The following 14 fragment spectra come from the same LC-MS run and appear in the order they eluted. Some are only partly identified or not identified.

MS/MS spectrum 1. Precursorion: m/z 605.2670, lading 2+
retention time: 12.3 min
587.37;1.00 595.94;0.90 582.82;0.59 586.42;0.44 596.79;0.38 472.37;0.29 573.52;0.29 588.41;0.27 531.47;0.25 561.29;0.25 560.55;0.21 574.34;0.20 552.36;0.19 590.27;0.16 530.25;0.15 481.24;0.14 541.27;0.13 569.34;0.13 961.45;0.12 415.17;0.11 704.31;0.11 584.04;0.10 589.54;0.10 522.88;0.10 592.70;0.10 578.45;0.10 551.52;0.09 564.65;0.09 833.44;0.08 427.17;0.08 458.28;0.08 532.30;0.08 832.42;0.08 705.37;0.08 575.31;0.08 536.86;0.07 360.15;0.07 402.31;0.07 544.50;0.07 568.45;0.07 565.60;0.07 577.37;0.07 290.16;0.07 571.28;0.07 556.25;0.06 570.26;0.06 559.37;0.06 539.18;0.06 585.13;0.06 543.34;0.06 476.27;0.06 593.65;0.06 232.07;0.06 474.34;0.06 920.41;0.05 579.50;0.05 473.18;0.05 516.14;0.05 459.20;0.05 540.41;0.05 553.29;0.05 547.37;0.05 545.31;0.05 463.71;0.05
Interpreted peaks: 290.16 y2+ | 427.17 y3+ | 590.27 y4+ | 704.31 y5+ | 832.42 y6+ | 961.45 y7+ | 481.24 y7++ | 920.41 b7+ | 472.37 y7-H2O++ | 360.15 b3-H2O+ | 595.94 parent-H2O++
Suggested sequence: FTQ(deam)QNYHDR, tentative; FTQQ(deam)NYHDR, doubtful; FTQQN(deam)YHDR, doubtful
Taxon: Homo sapiens

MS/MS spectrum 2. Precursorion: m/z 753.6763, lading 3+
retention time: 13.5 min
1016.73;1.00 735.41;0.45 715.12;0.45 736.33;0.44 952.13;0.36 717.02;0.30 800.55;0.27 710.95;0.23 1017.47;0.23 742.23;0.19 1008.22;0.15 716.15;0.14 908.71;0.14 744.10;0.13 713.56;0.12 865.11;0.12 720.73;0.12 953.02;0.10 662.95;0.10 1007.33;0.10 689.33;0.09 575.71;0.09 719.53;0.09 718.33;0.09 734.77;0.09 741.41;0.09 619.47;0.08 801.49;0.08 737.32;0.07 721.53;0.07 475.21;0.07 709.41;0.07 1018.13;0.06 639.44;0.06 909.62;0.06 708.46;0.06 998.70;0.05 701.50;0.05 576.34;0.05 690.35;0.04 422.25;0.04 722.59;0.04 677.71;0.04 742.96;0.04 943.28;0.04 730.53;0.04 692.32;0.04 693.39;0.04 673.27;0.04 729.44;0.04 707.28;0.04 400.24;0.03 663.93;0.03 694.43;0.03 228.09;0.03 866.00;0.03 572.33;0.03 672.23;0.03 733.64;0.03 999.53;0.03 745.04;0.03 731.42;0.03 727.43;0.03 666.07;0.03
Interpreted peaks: 400.24 y4+ | 572.33 y6+ | 701.50 y7+ | 575.71 y11++ | 619.47 y12++ | 662.95 y13++ | 713.56 y14++ | 800.55 y16++ | 865.11 y17++ | 908.71 y18++ | 952.13 y19++ | 1016.73 y20++ | 720.73 y21+++ | 228.09 b2+ | 1007.33 b20++ or y20-H2O++
Suggested sequence: VQQ(deam)SSESSTSSPSQHEATPGAR, leaning; VQQSSESSTSSPSQ(deam)HEATPGAR, doubtful

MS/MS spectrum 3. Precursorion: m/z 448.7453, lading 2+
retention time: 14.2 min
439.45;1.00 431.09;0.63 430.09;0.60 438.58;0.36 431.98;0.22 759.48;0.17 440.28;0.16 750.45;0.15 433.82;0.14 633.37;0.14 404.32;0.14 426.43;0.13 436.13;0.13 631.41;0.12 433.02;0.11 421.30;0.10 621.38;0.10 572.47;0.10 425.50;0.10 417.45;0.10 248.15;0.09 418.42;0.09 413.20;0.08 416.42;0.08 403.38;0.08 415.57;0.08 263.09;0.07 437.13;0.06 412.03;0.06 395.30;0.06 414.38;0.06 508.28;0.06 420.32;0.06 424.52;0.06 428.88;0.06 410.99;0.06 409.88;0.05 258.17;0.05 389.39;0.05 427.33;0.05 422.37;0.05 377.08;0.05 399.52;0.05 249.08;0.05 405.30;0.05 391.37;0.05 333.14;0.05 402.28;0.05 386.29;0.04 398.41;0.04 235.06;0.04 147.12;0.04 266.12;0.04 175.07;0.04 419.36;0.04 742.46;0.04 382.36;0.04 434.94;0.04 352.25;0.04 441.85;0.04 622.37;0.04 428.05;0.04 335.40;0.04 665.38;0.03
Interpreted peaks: 147.12 y1+ | 389.39 y3+ | 631.41 y5+ | 759.48 y6+ | 266.12 b2+ | 395.30 b3+ | 508.28 b4+ | 621.38 b5+ | 750.45 b6+ | 258.17 y2-H2O+ | 742.46 y6-NH3+ | 248.15 b2-H2O+ | 439.45 parent-H2O++ | 622.37 b5+ iso1
Suggested sequence: HQELLQ(deam)K, confident
Share of listed intensity explained: 29%
Taxon: Homo sapiens

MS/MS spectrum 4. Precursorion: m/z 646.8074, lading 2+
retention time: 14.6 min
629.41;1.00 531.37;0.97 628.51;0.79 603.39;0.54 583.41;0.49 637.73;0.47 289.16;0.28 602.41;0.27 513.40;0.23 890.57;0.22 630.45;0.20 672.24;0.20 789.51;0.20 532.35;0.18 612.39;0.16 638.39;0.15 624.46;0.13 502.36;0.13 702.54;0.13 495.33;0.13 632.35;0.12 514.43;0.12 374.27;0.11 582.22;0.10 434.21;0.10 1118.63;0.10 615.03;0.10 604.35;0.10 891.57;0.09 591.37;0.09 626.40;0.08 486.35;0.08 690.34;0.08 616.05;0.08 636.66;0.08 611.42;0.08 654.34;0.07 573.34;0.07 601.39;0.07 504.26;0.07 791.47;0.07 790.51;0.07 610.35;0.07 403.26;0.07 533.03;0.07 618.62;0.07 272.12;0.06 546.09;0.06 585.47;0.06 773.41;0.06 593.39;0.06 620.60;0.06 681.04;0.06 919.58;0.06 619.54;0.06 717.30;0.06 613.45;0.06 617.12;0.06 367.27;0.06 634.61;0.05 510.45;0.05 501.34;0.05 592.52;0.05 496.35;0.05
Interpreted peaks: 374.27 y3+ | 502.36 y4+ | 603.39 y5+ | 702.54 y6+ | 789.51 y7+ | 890.57 y8+ | 510.45 y9++ | 403.26 b4+ | 504.26 b5+ | 591.37 b6+ | 690.34 b7+ | 791.47 b8+ | 919.58 b9+ | 1118.63 b11+ | 585.47 y5-H2O+ | 486.35 b5-H2O+ | 573.34 b6-H2O+ | 773.41 b8-H2O+ | 637.73 parent-H2O++ | 604.35 y5+ iso1 | 790.51 y7+ iso1 | 891.57 y8+ iso1
Suggested sequence: DSAQ(deam)TSVTQAQR, confident
Share of listed intensity explained: 29%
Taxon: Homo sapiens

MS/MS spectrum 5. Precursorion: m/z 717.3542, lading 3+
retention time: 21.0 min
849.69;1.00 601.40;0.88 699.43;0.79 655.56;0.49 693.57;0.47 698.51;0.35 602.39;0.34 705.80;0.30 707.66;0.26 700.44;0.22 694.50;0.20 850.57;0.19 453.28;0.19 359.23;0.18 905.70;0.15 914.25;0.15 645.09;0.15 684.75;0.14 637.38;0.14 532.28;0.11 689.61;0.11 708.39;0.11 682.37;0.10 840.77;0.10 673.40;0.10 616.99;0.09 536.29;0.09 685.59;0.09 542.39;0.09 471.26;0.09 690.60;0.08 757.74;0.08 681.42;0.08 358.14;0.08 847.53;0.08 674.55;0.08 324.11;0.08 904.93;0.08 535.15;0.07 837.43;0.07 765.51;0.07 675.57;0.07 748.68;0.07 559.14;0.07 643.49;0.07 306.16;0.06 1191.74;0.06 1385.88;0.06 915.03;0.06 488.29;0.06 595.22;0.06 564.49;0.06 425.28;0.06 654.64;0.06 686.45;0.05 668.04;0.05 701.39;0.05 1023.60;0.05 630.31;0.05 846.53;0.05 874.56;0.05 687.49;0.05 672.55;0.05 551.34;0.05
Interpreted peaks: 536.29 y6+ | 837.43 y9+ | 1023.60 y11+ | 1191.74 y13+ | 645.09 y14++ | 1385.88 y15+ | 693.57 y15++ | 849.69 y18++ | 914.25 y19++ | 655.56 y20+++ | 698.51 y21+++ | 324.11 b3+ | 453.28 b4+ | 765.51 b7+ | 564.49 b11++ | 306.16 b3-H2O+ | 532.28 b5-H2O+ | 425.28 a4+ | 637.38 y7+ or b6+ | 757.74 y16++ or b15++
Suggested sequence: GQ(deam)HEPSKPPPAGETVTGGFGAK, fairly confident
Share of listed intensity explained: 38%
Taxon: Homo sapiens

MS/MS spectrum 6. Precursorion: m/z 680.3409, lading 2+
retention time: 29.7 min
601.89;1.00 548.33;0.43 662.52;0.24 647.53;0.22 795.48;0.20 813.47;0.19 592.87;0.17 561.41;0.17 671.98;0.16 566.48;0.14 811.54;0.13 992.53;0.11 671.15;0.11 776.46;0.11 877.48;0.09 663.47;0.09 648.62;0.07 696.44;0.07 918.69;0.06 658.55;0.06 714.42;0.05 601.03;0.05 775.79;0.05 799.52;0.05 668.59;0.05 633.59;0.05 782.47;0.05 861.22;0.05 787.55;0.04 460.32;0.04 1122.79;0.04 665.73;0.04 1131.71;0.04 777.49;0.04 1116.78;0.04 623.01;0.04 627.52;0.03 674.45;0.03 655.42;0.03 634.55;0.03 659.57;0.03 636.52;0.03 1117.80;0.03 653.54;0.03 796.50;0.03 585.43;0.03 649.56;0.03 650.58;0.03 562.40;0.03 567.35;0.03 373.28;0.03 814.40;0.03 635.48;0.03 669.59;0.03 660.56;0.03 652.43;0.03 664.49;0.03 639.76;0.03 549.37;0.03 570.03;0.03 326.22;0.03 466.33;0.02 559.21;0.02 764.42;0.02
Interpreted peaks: 373.28 y3+ | 460.32 y4+ | 561.41 y5+ | 674.45 y6+ | 787.55 y7+ | 1131.71 y10+ | 566.48 y10++ | 799.52 b7+ | 326.22 b3-H2O+ | 782.47 b7-NH3+ | 671.15 parent-H2O++ | 562.40 y5+ iso1
Suggested sequence: DIDN(deam)NLITSTPR, tentative; DIDNN(deam)LITSTPR, tentative
Taxon: Homo sapiens

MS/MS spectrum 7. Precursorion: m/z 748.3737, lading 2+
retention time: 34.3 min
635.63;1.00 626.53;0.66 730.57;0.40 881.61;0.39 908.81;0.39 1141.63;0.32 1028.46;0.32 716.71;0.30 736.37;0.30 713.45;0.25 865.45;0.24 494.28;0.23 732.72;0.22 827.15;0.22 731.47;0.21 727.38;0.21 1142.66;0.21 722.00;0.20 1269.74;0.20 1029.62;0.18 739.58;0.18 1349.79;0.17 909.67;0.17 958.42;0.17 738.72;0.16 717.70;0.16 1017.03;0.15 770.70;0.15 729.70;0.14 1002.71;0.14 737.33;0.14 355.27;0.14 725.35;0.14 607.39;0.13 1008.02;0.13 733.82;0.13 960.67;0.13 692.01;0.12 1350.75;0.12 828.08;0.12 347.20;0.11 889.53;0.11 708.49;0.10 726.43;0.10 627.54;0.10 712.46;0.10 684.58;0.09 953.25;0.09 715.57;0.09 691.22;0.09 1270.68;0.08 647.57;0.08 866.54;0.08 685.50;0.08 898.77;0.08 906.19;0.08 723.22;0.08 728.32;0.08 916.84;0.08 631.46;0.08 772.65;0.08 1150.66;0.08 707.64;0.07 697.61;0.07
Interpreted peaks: 347.20 y3+ | 494.28 y4+ | 607.39 y5+ | 736.37 y6+ | 865.45 y7+ | 1028.46 y8+ | 1141.63 y9+ | 1269.74 y10+ | 635.63 y10++ | 692.01 y11++ | 355.27 b3+ | 631.46 b5+ | 889.53 b7+ | 1002.71 b8+ | 1349.79 b11+ | 626.53 y10-H2O++ | 739.58 parent-H2O++ | 737.33 y6+ iso1 | 866.54 y7+ iso1 | 1029.62 y8+ iso1 | 1142.66 y9+ iso1 | 1270.68 y10+ iso1 | 1350.75 b11+ iso1
Suggested sequence: LIQLM(diox)EEIM(ox)AEK, fairly confident
Share of listed intensity explained: 46%
Taxon: Homo sapiens

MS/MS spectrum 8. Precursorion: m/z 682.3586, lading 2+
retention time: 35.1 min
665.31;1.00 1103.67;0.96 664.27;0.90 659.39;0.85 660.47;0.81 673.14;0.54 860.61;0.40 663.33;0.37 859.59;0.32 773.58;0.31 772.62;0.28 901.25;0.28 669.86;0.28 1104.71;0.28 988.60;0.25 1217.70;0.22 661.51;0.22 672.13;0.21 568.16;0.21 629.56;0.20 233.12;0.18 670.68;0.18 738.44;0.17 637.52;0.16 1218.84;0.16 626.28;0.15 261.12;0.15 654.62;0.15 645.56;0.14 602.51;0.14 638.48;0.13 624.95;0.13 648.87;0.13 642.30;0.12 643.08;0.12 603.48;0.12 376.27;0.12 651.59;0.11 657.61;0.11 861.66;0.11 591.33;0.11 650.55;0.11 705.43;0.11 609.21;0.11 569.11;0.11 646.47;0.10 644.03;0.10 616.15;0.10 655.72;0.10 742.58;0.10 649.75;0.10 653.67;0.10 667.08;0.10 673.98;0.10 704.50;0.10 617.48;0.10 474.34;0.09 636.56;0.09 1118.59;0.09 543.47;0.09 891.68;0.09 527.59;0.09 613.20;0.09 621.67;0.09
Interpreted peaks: 474.34 y4+ | 660.47 y6+ | 773.58 y7+ | 860.61 y8+ | 988.60 y9+ | 1103.67 y10+ | 261.12 b2+ | 376.27 b3+ | 591.33 b5+ | 704.50 b6+ | 1118.59 b10+ | 1217.70 b11+ | 673.14 parent-H2O++ | 661.51 y6+ iso1 | 861.66 y8+ iso1 | 1104.71 y10+ iso1 | 1218.84 b11+ iso1
Suggested sequence: FLDQSLGEQ(deam)VVK, fairly confident
Share of listed intensity explained: 35%
Taxon: Homo sapiens

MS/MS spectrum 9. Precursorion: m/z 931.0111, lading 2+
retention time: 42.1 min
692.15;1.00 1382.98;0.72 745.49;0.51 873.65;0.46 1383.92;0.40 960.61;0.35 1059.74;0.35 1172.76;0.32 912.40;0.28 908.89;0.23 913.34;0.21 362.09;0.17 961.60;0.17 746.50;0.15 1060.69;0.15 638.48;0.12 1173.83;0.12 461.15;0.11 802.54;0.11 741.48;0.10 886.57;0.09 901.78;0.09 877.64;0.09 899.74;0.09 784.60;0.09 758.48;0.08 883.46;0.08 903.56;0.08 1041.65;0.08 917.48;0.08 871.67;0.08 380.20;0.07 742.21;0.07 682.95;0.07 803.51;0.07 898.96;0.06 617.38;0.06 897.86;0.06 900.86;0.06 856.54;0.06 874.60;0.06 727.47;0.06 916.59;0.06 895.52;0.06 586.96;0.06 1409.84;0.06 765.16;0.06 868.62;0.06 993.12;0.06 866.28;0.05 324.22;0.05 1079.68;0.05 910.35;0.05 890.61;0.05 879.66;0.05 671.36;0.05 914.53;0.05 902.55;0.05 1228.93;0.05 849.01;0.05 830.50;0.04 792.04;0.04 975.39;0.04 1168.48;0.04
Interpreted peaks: 745.49 y7+ | 873.65 y8+ | 960.61 y9+ | 1059.74 y10+ | 1172.76 y11+ | 586.96 y11++ | 1382.98 y13+ | 692.15 y13++ | 741.48 y14++ | 792.04 y15++ | 380.20 b3+ | 802.54 b7+ | 901.78 b8+ | 1409.84 b13+ | 727.47 y7-H2O+ | 856.54 y8-NH3+ | 1041.65 y10-H2O+ | 362.09 b3-H2O+ | 461.15 b4-H2O+ | 671.36 b6-H2O+ | 784.60 b7-H2O+ | 883.46 b8-H2O+ | 746.50 y7+ iso1 | 803.51 b7+ iso1 | 874.60 y8+ iso1 | 961.60 y9+ iso1 | 1060.69 y10+ iso1 | 1173.83 y11+ iso1 | 1383.92 y13+ iso1
Suggested sequence: DM(diox)TVPILVSKPPVFTGK, fairly confident
Share of listed intensity explained: 69%
Taxon: Homo sapiens

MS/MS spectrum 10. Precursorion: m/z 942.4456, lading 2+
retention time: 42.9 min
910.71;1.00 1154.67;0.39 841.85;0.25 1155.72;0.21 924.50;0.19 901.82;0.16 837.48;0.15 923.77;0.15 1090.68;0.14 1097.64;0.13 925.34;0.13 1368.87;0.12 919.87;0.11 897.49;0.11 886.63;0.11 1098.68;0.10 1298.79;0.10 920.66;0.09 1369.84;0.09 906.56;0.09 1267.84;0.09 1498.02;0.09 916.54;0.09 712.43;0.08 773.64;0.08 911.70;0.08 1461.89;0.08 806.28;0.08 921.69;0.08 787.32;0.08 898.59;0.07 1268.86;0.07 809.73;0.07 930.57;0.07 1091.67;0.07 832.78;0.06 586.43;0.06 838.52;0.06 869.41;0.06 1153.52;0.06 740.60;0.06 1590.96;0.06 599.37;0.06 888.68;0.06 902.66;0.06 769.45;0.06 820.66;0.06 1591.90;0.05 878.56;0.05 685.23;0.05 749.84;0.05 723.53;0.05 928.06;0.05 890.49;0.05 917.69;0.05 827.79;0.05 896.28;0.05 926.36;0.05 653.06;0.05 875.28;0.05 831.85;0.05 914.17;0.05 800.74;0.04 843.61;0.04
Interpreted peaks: 586.43 y4+ | 723.53 y5+ | 837.48 y6+ | 1097.64 y8+ | 1154.67 y9+ | 1267.84 y10+ | 1368.87 y11+ | 1498.02 y12+ | 841.85 y14++ | 1298.79 b12+ | 1461.89 b13+ | 1590.96 b14+ | 599.37 b6-H2O+ | 712.43 b7-H2O+ | 769.45 b8-H2O+ | 916.54 b9-H2O+ | 906.56 a9+ | 838.52 y6+ iso1 | 917.69 b9-H2O+ iso1 | 1098.68 y8+ iso1 | 1155.72 y9+ iso1 | 1268.86 y10+ iso1 | 1369.84 y11+ iso1 | 1591.90 b14+ iso1
Suggested sequence: SDALETLGFLNHYQ(deam)M(ox)K, fairly confident
Share of listed intensity explained: 39%
Taxon: Homo sapiens

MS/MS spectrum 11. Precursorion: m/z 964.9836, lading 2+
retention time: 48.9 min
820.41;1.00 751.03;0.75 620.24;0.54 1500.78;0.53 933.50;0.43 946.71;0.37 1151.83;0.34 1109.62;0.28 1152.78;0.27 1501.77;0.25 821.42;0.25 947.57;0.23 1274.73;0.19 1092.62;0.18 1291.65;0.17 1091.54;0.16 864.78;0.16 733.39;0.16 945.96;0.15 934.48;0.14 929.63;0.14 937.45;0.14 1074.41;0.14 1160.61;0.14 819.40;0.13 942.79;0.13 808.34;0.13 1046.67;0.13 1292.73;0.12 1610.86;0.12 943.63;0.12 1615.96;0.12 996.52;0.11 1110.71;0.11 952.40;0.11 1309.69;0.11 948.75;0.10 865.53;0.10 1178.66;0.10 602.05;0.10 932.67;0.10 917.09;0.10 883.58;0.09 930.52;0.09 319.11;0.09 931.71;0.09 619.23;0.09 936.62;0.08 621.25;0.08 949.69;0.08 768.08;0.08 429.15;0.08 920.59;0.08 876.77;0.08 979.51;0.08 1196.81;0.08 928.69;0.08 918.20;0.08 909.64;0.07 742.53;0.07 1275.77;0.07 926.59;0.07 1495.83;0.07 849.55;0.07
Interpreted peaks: 319.11 y3+ | 620.24 y5+ | 733.39 y6+ | 820.41 y7+ | 933.50 y8+ | 1046.67 y9+ | 1160.61 y10+ | 1274.73 y11+ | 1500.78 y13+ | 751.03 y13++ | 808.34 y14++ | 429.15 b4+ | 883.58 b8+ | 996.52 b9+ | 1109.62 b10+ | 1196.81 b11+ | 1309.69 b12+ | 1495.83 b13+ | 1610.86 b14+ | 979.51 b9-NH3+ | 1091.54 b10-H2O+ | 1092.62 b10-NH3+ | 1178.66 b11-H2O+ | 1291.65 b12-H2O+ | 621.25 y5+ iso1 | 821.42 y7+ iso1 | 934.48 y8+ iso1 | 1110.71 b10+ iso1 | 1275.77 y11+ iso1 | 1501.77 y13+ iso1
Suggested sequence: VTIDPENNLISIWN(deam)N(deam)GK, confident
Share of listed intensity explained: 61%
Taxon: Homo sapiens

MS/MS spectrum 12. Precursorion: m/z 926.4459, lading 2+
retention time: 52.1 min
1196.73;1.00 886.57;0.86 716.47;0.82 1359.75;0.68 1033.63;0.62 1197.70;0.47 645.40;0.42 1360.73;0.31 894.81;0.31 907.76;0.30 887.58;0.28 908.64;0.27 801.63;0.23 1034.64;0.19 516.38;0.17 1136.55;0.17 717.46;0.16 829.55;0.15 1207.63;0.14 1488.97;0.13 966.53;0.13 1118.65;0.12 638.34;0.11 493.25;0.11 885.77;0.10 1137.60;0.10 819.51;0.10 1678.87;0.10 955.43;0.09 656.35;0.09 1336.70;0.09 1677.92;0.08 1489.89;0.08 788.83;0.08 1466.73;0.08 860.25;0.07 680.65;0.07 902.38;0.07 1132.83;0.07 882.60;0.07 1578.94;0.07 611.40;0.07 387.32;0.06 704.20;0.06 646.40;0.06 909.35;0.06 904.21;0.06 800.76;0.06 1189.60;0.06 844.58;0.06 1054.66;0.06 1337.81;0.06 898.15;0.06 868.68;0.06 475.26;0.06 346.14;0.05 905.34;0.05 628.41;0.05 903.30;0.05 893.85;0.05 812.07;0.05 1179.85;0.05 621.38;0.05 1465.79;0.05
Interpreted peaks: 387.32 y3+ | 516.38 y4+ | 645.40 y5+ | 716.47 y6+ | 829.55 y7+ | 886.57 y8+ | 1033.63 y9+ | 1196.73 y10+ | 1359.75 y11+ | 680.65 y11++ | 801.63 y13++ | 493.25 b4+ | 656.35 b5+ | 819.51 b6+ | 966.53 b7+ | 1136.55 b9+ | 1207.63 b10+ | 1336.70 b11+ | 1465.79 b12+ | 1578.94 b13+ | 1677.92 b14+ | 868.68 y8-H2O+ | 346.14 b3-H2O+ | 475.26 b4-H2O+ | 638.34 b5-H2O+ | 1118.65 b9-H2O+ | 1189.60 b10-H2O+ | 646.40 y5+ iso1 | 717.46 y6+ iso1 | 887.58 y8+ iso1 | 1034.64 y9+ iso1 | 1137.60 b9+ iso1 | 1197.70 y10+ iso1 | 1337.81 b11+ iso1 | 1360.73 y11+ iso1 | 1678.87 b14+ iso1
Suggested sequence: YSLQ(deam)YYM(ox)GLAEELVR, confident
Share of listed intensity explained: 76%
Taxon: Homo sapiens

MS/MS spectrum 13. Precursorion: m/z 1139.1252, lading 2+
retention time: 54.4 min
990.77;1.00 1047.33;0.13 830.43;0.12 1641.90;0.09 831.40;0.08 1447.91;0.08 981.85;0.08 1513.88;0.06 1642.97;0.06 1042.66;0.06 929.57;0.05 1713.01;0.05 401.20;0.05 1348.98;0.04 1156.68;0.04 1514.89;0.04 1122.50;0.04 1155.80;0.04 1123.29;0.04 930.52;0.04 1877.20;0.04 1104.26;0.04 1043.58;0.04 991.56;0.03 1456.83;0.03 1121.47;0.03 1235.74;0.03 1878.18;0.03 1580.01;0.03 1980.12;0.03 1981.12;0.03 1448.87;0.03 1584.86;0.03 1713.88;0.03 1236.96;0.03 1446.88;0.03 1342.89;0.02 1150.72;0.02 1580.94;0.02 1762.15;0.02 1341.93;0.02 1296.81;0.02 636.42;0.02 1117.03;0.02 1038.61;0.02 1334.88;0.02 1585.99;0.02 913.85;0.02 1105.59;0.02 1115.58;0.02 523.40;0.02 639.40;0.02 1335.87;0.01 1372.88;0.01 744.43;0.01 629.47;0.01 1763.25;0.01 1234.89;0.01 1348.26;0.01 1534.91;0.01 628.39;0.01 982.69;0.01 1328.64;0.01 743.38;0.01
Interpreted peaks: 401.20 y3+ | 629.47 y5+ | 830.43 y7+ | 929.57 y8+ | 1042.66 y9+ | 1155.80 y10+ | 1341.93 y12+ | 1456.83 y13+ | 1513.88 y14+ | 1584.86 y15+ | 1641.90 y16+ | 1713.01 y17+ | 1980.12 y20+ | 990.77 y20++ | 1047.33 y21++ | 1235.74 b14+ | 1348.98 b15+ | 1447.91 b16+ | 1762.15 b19+ | 1877.20 b20+ | 930.52 y8+ iso1 | 1043.58 y9+ iso1 | 1448.87 b16+ iso1 | 1514.89 y14+ iso1 | 1585.99 y15+ iso1 | 1642.97 y16+ iso1 | 1713.88 y17+ iso1 | 1763.25 b19+ iso1 | 1878.18 b20+ iso1 | 1981.12 y20+ iso1
Suggested sequence: IAIPGLAGAGN(deam)SVLLVSNLN(deam)PER, tentative; IAIPGLAGAGN(deam)SVLLVSN(deam)LNPER, tentative
Taxon: Homo sapiens

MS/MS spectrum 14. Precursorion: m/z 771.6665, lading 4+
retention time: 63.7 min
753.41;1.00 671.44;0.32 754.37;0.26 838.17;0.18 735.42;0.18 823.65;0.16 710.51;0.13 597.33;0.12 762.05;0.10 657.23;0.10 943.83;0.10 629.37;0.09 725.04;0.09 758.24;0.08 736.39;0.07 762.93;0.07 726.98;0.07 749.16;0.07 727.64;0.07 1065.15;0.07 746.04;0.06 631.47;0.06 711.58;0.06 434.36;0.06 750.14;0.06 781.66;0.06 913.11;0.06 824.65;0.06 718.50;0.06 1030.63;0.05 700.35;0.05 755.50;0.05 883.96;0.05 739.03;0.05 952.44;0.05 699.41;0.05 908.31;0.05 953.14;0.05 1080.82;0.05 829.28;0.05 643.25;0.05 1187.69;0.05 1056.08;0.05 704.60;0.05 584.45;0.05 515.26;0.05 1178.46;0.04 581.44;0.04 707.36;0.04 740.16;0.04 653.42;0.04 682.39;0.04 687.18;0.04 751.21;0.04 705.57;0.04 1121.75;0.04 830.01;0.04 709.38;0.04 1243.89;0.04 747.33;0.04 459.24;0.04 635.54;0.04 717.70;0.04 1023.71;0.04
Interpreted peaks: 434.36 y4+ | 597.33 y5+ | 710.51 y6+ | 823.65 y7+ | 1023.71 y9+ | 1080.82 y10+ | 515.26 b5+ | 781.66 b15++ | 838.17 b16++ | 1243.89 b25++ | 943.83 b19-H2O++ | 711.58 y6+ iso1 | 824.65 y7+ iso1
Suggested sequence: KSEAVGM(ox)SNQTDLLALGTAVGSILLYSTVK via the M+1 peak, fairly confident
Share of listed intensity explained: 20%
Taxon: Homo sapiens

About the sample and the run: Taxonomy: Homo sapiens. The study maps proteins bound to the long non-coding RNA TUG1 in HEK293T cells by CRISPR-guided proximity biotinylation (CARPID) followed by quantitative mass spectrometry, under normal conditions and after camptothecin treatment. MALAT1-targeted CARPID serves as a specificity comparison. Sample conditions: strain: HEK293T; material: cells; treatment: bait: MALAT1-targeting guide RNA; method: CARPID proximity labelling, LC-MS/MS. The peptides come from proteins digested with trypsin. MS2 resolution: low (0.5 m/z tolerance).